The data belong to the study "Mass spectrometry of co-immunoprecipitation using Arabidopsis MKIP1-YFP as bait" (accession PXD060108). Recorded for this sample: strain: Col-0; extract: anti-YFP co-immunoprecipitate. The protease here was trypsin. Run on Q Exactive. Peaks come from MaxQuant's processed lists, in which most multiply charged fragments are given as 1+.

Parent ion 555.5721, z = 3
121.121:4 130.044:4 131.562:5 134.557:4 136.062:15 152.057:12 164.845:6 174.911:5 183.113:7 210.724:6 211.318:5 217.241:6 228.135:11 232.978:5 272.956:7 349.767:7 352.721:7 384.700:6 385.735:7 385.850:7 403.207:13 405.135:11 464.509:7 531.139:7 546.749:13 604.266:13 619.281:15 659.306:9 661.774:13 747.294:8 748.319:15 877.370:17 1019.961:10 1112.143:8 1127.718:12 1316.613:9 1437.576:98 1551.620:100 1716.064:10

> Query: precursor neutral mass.
Multiplying (m/z − 1.00728) by 3 gives a neutral mass of 1663.694 Da.

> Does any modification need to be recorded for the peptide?
None.

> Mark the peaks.
228.135 is b2 | 403.207 is y3 | 546.749 is y9 2+ | 604.266 is y10 2+ | 619.281 is y5 | 661.774 is y11 2+ | 748.319 is y6 | 877.370 is y7 | 1437.576 is y12 | 1551.620 is y13

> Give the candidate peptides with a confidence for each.
LNDDDSKEETDNNR (99%)

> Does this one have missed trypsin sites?
Number missed: 1, directly after K7.

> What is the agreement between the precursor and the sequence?
Calculation gives m/z 555.5713, hence an error of +1.4 ppm.

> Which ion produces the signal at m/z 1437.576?
The peak at m/z 1437.576 is the ion y12, which here means the last 12 residues (DDDSKEETDNNR), charge 1+.

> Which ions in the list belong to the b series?
b2.